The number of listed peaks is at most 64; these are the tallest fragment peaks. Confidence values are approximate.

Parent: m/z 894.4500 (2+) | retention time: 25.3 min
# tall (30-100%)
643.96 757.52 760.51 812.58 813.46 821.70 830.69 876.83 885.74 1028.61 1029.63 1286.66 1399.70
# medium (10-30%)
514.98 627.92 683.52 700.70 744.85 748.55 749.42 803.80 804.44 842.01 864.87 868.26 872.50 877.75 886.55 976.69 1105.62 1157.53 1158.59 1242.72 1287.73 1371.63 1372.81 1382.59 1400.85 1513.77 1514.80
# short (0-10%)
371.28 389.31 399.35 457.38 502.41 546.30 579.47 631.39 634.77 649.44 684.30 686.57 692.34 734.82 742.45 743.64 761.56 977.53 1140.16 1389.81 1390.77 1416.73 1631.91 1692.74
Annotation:
mz,ion
389.31,y3 +NKK
502.41,y4 +I
631.39,y5 +E
760.51,y6 +E
976.69,y8 +TD
1105.62,y9 +E
1242.72,y10 +H
1389.81,y11 +F
1631.91,y13 +EL
399.35,b3 +REL
546.30,b4 +F
683.52,b5 +H
812.58,b6 +E
457.38,b7^2+ +T
1028.61,b8 +D
514.98,b8^2+
1157.53,b9 +E
579.47,b9^2+
1286.66,b10 +E
643.96,b10^2+
1399.70,b11 +I
700.70,b11^2+
1513.77,b12 +N
757.52,b12^2+
821.70,b13^2+ +K
742.45,y6-H2O
686.57,y11-H2O^2+
885.74,parent-H2O^2+
761.56,y6 M+1
813.46,b6 M+1
977.53,y8 M+1
1029.63,b8 M+1
1287.73,b10 M+1
1390.77,y11 M+1
1400.85,b11 M+1
1514.80,b12 M+1
Peptide call: RELFHETDEEINKK
P(correct): 99%
Mods: none | Molecular formula: C77H122N22O27 | Source protein: Triosephosphate isomerase (tpiA, A6QF83) | Protein positions: 101-114 | Observed mass: 1786.885 Da | Order not fixed by the main ion series: E2-L3

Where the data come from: The origin of the sample is Staphylococcus aureus subsp. aureus str. Newman. Sample conditions: strain: Newman; material: cells; medium: chemically defined medium without methionine; treatment: methionine addition after methionine deprivation; dose: 10 mM methionine; time: 240 min after methionine addition; method: Orbitrap Elite, label-free. enzyme=trypsin. The experiment used CID for fragmentation. MS2 resolution: low (0.5 m/z tolerance).